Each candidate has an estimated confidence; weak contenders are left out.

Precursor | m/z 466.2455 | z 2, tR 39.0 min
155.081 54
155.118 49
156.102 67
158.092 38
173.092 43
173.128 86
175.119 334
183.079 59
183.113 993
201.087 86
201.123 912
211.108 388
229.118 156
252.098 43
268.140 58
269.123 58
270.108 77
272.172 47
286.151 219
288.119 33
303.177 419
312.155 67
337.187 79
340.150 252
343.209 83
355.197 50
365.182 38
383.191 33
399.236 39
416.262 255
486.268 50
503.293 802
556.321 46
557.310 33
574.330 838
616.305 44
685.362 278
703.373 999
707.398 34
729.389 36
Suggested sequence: EVEASIQR [secure, 99%]
Modifications: none | Molecular formula: C38H66N12O15 | Monoisotopic mass: 930.4771 Da | Share of listed intensity explained: 76% | Backbone bonds with an ion: 6 of 7 | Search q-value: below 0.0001 | Source protein: Aldehyde dehydrogenase family protein (SPO3368, Q5LN44) | Taxon: Ruegeria pomeroyi | Order not shown by the fragments: E1-V2
Fragment matches:
703.373  y(6)
201.123  a(2)
574.330  y(5)
503.293  y(4)
303.177  y(2)
211.108  b(2)-18
175.119  y(1)
685.362  y(6)-18
416.262  y(3)
340.150  b(3)-18
286.151  y(2)-17
229.118  b(2)
201.087  EA internal
270.108  EAS-18 internal
486.268  y(4)-17
556.321  y(5)-18
173.092  EA-28 internal
399.236  y(3)-17
158.092  y(1)-17
557.310  y(5)-17
288.119  EAS internal

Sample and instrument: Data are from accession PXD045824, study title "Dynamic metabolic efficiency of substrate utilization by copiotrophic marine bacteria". Species in the dataset: Alteromonas macleodii and Ruegeria pomeroyi DSS-3. The proteins were cleaved with trypsin. These spectra were measured on Orbitrap Fusion.